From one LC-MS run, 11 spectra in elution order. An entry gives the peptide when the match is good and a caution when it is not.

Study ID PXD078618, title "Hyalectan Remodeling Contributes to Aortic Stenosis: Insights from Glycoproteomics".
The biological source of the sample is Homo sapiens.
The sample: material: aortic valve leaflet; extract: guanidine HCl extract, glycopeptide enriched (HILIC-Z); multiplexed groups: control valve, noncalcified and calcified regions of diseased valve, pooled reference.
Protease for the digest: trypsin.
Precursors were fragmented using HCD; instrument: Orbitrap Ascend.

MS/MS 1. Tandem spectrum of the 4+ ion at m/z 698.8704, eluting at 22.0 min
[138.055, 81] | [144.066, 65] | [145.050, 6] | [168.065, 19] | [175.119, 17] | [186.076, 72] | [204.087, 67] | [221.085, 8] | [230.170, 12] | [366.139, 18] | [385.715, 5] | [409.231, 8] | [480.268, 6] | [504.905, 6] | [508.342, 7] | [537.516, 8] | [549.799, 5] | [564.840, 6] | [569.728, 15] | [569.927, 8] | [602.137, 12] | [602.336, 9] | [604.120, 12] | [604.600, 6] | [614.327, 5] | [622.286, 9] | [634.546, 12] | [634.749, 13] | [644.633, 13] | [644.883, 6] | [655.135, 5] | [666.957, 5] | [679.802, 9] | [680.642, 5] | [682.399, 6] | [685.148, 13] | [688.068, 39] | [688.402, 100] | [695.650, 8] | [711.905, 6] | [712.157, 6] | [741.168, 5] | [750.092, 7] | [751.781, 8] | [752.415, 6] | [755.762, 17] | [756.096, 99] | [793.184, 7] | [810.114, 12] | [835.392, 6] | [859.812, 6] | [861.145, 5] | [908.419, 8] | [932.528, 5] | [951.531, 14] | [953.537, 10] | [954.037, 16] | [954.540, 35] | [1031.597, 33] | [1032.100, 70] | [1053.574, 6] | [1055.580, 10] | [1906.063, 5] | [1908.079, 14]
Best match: unassigned

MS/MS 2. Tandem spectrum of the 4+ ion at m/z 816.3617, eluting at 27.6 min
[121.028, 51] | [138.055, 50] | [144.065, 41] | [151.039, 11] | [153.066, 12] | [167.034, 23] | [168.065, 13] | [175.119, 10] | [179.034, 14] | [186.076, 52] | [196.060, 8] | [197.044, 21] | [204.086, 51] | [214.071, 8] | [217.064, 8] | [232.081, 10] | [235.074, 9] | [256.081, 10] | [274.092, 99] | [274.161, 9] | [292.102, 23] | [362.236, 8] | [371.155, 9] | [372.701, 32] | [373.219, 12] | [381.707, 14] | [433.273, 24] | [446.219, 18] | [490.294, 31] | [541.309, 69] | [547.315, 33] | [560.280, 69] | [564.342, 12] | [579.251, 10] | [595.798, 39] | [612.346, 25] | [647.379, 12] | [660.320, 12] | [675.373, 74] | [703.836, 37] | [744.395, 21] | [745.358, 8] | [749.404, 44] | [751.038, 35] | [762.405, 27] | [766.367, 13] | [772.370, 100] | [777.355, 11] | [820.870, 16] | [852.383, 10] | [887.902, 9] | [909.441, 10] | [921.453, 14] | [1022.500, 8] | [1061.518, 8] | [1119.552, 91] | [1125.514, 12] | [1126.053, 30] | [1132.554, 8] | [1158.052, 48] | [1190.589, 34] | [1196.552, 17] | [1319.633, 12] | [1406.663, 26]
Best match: (tmtpro)-GAGGQSM(ox)SEAPTGDHAPAPTR with O-linked sugar of composition HexNAc1Hex1NeuAc2 (+947.323 Da); the site is not settled (high, 90%)
Fragment ions: 138.055: ox HexNAc fragment, 144.065: ox HexNAc fragment, 168.065: ox HexNAc-2H2O, 175.119: y1, 186.076: ox HexNAc-H2O, 204.086: ox HexNAc, 217.064: int. SM(ox)-H2O, 235.074: int. SM(ox), 274.092: ox NeuAc-H2O, 292.102: ox NeuAc, 362.236: b1, 371.155: int. PTGD, 373.219: y3, 433.273: b2, 490.294: b3, 541.309: y5, 547.315: b4, 560.280: y11++, 579.251: int. PTGDHA, 595.798: y12++, 612.346: y6, 647.379: a5, 660.320: y13++, 675.373: b5, 703.836: y14++, 744.395: b6-H2O, 745.358: y15-CH4SO++, 749.404: y7, 762.405: b6, 772.370: Y0+++, 777.355: y15++, 820.870: y16++, 852.383: b15++, 887.902: b16++, 909.441: b7, 921.453: y9, 1022.500: y10, 1061.518: b9-CH4SO, 1119.552: y11, 1125.514: b9, 1132.554: b10-CH4SO, 1158.052: Y0++, 1190.589: y12, 1196.552: b10, 1319.633: y13, 1406.663: y14

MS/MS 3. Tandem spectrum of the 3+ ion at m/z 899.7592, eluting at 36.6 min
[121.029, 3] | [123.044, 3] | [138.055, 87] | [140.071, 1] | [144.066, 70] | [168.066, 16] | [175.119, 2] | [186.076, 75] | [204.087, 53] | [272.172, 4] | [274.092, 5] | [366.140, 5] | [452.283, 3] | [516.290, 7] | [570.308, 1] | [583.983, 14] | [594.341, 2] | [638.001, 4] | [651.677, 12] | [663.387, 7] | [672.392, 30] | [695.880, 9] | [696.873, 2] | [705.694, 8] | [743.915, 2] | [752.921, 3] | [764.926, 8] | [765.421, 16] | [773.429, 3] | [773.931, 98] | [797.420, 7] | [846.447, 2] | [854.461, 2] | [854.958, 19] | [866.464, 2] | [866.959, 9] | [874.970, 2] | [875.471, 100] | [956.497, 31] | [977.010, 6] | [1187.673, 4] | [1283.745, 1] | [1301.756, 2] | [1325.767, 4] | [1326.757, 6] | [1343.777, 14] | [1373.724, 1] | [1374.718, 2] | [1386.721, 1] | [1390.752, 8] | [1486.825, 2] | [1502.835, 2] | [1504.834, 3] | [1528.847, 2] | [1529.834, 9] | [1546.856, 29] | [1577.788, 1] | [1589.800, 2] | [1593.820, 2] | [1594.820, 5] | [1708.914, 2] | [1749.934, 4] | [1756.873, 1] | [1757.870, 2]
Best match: (tmtpro)-FYTTVRPR and O-linked sugar of composition HexNAc3Hex1NeuAc2 (+1353.482 Da), position not fixed by the fragments (high, 90%)
Fragment ions: 138.055: ox HexNAc fragment, 144.066: ox HexNAc fragment, 168.066: ox HexNAc-2H2O, 175.119: y1, 186.076: ox HexNAc-H2O, 204.087: ox HexNAc, 272.172: y2, 274.092: ox NeuAc-H2O, 366.140: ox HexHexNAc, 452.283: b1, 516.290: Y1+++, 672.392: Y0++, 773.931: Y1++, 875.471: y7-NH3, 1343.777: Y0, 1546.856: Y1

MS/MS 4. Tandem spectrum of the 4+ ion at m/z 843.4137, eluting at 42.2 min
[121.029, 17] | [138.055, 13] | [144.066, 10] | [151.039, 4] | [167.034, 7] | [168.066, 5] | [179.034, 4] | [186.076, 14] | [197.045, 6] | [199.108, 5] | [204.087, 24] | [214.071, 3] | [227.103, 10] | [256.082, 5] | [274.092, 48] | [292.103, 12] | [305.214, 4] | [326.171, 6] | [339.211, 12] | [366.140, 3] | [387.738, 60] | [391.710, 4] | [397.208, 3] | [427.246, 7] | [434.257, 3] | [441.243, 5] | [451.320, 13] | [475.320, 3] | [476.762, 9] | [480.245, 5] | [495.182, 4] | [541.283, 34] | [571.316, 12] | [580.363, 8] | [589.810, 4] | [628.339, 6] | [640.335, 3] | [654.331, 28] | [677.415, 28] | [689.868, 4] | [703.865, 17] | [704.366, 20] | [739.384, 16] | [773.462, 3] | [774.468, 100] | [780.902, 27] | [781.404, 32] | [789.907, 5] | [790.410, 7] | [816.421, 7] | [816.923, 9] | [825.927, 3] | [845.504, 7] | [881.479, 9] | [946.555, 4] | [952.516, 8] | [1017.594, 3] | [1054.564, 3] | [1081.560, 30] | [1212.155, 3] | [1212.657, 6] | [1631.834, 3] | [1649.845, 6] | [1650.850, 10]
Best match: (tmtpro)-EHGPGVAEPEVAT(O-HexNAc1Hex1NeuAc2)APPEK(tmtpro) (high, 90%)
Chemical formula: C131[13C]14H230N26[15N]4O60
Share of listed intensity explained: 90%
From protein: Latent-transforming growth factor beta-binding protein 1 (LTBP1, Q14766)
Order taken from the database: P4-G5
Fragment ions: 138.055: ox HexNAc fragment, 144.066: ox HexNAc fragment, 168.066: ox HexNAc-2H2O, 186.076: ox HexNAc-H2O, 199.108: int. EP-CO, 204.087: ox HexNAc, 227.103: int. EP, 274.092: ox NeuAc-H2O, 292.103: ox NeuAc, 305.214: whole tag, 326.171: int. PEV, 339.211: y3++, 366.140: ox HexHexNAc, 387.738: y4++, 391.710: b5++, 397.208: int. VAEP, 434.257: b1, 441.243: b6++, 451.320: y1, 476.762: b7++, 541.283: b8++, 571.316: b2, 580.363: y2, 589.810: b9++, 628.339: b3, 654.331: b10++, 677.415: y3, 703.865: b11++, 704.366: b11++ M+1, 739.384: b12++, 774.468: y4, 780.902: b13-H2O++, 781.404: b13-H2O++ M+1, 789.907: b13++, 790.410: b13++ M+1, 816.421: b14-H2O++, 816.923: b14-H2O++ M+1, 845.504: y5, 881.479: b6, 946.555: y6, 952.516: b7, 1017.594: y7, 1081.560: b8, 1212.155: Y0++, 1212.657: Y0++ M+1, 1631.834: b14-H2O, 1649.845: b14, 1650.850: b14 M+1

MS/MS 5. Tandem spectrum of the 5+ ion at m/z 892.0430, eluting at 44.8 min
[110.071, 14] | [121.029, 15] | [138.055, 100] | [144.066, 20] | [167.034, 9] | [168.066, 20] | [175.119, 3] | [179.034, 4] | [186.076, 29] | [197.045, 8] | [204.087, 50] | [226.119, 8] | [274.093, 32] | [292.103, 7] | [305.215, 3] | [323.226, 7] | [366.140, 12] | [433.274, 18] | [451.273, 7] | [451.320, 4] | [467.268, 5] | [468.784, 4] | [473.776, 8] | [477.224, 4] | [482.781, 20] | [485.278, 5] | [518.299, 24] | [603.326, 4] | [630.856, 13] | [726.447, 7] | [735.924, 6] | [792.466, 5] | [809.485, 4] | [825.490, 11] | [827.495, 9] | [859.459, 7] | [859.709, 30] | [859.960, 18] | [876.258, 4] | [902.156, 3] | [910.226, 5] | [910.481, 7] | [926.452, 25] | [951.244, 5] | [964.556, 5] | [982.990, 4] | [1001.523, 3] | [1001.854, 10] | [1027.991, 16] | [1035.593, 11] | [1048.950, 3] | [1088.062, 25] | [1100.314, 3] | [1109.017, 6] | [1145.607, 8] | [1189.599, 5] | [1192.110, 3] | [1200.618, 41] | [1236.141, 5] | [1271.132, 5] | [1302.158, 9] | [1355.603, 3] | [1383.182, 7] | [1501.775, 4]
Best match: no peptide assigned

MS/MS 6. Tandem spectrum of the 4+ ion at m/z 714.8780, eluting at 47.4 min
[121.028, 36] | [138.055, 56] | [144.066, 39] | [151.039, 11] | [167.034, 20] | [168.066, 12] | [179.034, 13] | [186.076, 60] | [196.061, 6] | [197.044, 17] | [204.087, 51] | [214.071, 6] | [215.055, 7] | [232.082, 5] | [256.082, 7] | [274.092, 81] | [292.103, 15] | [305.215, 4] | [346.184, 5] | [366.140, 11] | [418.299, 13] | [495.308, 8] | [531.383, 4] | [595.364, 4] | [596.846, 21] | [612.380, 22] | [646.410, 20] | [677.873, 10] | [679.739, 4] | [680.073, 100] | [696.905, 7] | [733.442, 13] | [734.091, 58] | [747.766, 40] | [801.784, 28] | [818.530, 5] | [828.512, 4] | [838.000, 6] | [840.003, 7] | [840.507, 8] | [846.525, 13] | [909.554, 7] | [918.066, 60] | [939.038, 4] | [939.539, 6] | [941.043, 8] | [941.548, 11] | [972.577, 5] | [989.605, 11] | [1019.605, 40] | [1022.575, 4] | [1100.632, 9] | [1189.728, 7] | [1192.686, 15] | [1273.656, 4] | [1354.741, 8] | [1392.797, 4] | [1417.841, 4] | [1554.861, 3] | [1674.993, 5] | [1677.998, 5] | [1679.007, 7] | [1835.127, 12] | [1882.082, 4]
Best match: (tmtpro)-ILDSIPPK(tmtpro)TSR plus O-linked sugar of composition HexNAc2Hex2NeuAc1 (+1021.360 Da), site not determined (high, 90%)
Fragment ions: 138.055: ox HexNAc fragment, 144.066: ox HexNAc fragment, 168.066: ox HexNAc-2H2O, 186.076: ox HexNAc-H2O, 204.087: ox HexNAc, 274.092: ox NeuAc-H2O, 292.103: ox NeuAc, 305.215: whole tag, 366.140: ox HexHexNAc, 418.299: b1, 495.308: y6++, 531.383: b2, 595.364: y8++, 612.380: Y0+++, 646.410: b3, 680.073: Y1+++, 733.442: b4, 818.530: a5, 828.512: b5-H2O, 846.525: b5, 918.066: Y0++, 972.577: y6-NH3, 989.605: y6, 1019.605: Y1++, 1189.728: y8, 1417.841: y10, 1835.127: Y0

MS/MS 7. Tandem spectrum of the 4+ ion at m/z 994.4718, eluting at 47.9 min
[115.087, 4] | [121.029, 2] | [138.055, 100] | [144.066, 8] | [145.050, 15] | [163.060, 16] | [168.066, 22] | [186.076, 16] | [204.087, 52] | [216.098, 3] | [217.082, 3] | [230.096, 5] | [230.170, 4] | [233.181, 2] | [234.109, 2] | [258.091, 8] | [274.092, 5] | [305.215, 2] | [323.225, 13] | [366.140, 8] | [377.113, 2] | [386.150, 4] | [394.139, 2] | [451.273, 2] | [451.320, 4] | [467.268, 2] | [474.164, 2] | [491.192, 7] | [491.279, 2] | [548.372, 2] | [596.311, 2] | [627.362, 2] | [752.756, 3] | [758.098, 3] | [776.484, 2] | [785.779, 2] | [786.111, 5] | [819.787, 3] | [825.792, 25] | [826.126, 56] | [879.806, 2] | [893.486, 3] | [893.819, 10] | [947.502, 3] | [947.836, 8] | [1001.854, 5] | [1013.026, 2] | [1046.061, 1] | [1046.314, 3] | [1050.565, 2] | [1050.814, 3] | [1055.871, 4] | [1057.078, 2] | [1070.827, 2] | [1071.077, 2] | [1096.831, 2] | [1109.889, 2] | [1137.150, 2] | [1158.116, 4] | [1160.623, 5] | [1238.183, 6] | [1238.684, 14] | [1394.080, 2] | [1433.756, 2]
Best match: (tmtpro)-GELN(HexNAc2Hex8)TSIFSSRPIDK(tmtpro) (high, 90%)
Chemical formula: C152[13C]14H274N24[15N]4O81
Share of listed intensity explained: 67%
From protein: Prenylcysteine oxidase 1 (PCYOX1, Q9UHG3)
Order taken from the database: G1-E2, L3-I7, F8-R11, P12-D14
Fragment ions: 138.055: ox HexNAc fragment, 144.066: ox HexNAc fragment, 168.066: ox HexNAc-2H2O, 186.076: ox HexNAc-H2O, 204.087: ox HexNAc, 216.098: int. NT, 305.215: whole tag, 366.140: ox HexHexNAc, 451.320: y1, 491.279: b2, 627.362: y8++, 758.098: Y0+++, 776.484: y4, 825.792: Y1+++, 826.126: Y1+++ M+1, 893.486: Y2+++, 893.819: Y2+++ M+1, 947.502: y14-NH3++, 1238.183: Y1++, 1238.684: Y1++ M+1

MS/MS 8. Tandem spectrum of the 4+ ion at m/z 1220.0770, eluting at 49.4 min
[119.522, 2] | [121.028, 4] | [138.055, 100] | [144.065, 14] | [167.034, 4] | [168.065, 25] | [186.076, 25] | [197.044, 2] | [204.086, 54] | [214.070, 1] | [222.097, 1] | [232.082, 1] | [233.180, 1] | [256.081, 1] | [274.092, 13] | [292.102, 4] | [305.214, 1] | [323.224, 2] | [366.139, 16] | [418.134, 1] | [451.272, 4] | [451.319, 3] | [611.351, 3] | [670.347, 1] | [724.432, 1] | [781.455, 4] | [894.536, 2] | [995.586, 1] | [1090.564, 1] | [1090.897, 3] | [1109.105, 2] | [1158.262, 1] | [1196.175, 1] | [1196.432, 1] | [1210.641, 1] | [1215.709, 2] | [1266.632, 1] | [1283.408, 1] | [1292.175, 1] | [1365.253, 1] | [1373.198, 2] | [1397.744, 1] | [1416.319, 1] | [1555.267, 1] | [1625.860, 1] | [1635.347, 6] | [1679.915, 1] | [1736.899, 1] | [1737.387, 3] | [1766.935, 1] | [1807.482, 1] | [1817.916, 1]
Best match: (tmtpro)-RLNLTHC(cam)QDINEC(cam)LTLGLC(cam)K(tmtpro) plus an N-glycan near 1810 Da; its composition is open, taking the precursor as the M+1 isotope peak (high, 90%)
Fragment ions: 138.055: ox HexNAc fragment, 144.065: ox HexNAc fragment, 168.065: ox HexNAc-2H2O, 186.076: ox HexNAc-H2O, 204.086: ox HexNAc, 305.214: whole tag, 366.139: ox HexHexNAc, 451.319: y1, 611.351: y2, 724.432: y3, 781.455: y4, 894.536: y5, 995.586: y6, 1090.564: Y1+++, 1090.897: Y1+++ M+1, 1158.262: Y2+++, 1397.744: y9, 1635.347: Y1++, 1736.899: Y2++, 1737.387: Y2++ M+1, 1817.916: Y3++

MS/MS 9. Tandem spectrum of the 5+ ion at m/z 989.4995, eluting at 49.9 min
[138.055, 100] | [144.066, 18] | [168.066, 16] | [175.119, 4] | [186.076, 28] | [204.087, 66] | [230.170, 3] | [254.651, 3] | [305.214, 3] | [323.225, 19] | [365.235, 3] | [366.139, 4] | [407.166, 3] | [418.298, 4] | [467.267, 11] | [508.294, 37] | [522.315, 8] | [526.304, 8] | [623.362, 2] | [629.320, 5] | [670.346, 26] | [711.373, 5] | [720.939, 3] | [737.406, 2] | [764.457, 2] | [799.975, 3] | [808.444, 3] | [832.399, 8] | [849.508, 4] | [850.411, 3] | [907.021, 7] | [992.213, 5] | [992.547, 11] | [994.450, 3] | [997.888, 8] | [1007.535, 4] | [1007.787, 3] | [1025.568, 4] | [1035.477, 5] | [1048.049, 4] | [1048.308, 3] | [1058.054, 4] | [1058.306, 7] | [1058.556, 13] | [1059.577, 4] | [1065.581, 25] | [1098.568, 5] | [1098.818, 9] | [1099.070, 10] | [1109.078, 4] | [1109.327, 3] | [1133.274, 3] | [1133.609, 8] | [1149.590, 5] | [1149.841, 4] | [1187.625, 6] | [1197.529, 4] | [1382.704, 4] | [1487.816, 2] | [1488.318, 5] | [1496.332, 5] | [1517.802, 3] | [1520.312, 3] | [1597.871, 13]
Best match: no peptide assigned

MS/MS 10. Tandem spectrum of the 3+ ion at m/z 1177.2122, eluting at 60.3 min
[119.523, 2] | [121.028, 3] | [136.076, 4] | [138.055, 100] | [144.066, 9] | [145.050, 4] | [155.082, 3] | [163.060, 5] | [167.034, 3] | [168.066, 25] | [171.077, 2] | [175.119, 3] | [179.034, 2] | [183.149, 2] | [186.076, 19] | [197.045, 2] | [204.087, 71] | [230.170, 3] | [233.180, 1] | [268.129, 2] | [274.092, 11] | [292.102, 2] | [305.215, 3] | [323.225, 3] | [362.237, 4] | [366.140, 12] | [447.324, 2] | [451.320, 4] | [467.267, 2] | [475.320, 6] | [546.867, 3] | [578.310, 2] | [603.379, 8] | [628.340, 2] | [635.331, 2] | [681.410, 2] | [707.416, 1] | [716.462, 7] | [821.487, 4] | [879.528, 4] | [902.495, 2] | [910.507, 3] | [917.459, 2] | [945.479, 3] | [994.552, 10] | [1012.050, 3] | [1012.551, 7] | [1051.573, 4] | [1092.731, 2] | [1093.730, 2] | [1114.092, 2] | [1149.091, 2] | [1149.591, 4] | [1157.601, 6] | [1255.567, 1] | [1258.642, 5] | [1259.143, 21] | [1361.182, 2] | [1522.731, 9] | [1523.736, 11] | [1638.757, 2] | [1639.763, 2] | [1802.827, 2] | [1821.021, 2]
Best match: unassigned

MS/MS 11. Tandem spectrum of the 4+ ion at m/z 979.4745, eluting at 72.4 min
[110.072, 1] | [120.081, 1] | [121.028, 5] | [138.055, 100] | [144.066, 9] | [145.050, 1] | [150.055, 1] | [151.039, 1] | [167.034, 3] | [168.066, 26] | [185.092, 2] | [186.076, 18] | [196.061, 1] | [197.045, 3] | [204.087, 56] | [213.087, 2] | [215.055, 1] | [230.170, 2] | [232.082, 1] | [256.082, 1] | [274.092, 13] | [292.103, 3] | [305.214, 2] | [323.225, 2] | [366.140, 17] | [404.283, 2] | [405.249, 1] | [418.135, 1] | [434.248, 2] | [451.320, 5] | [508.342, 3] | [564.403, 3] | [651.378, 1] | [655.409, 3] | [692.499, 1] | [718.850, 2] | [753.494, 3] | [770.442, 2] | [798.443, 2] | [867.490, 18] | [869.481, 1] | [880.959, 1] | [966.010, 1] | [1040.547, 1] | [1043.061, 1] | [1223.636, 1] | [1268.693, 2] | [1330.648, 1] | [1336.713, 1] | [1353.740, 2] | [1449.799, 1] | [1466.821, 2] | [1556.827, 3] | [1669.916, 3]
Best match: no confident match